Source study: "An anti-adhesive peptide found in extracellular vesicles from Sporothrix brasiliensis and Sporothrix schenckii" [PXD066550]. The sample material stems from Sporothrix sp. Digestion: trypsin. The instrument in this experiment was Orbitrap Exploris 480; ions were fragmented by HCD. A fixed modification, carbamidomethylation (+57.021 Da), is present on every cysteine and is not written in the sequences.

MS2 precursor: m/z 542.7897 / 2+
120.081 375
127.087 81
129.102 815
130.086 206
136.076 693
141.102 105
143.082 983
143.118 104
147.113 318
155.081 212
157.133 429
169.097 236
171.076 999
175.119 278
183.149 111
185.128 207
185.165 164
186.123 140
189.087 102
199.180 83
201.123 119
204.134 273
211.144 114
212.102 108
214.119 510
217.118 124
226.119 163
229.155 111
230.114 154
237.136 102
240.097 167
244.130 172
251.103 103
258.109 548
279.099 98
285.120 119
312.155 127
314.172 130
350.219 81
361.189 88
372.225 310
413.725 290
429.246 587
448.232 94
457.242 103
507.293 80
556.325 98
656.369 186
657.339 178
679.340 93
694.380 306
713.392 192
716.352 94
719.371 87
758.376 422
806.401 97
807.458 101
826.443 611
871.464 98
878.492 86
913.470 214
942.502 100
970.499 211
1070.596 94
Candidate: AAAITSYM[Oxidation]IK, probability 0.99
Modifications: oxidation on M8; Error: +1.3 ppm; Matched intensity: 32%; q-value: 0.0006; Measured neutral mass: 1083.565 Da
Peak annotations:
* 129.102 = y1-H2O
* 130.086 = y1-NH3
* 136.076 = imm. Y
* 143.082 = b2
* 147.113 = y1
* 186.123 = a3
* 214.119 = b3
* 694.380 = y6-CH4SO
* 758.376 = y6
* 807.458 = y7-CH4SO
* 871.464 = y7
* 942.502 = y8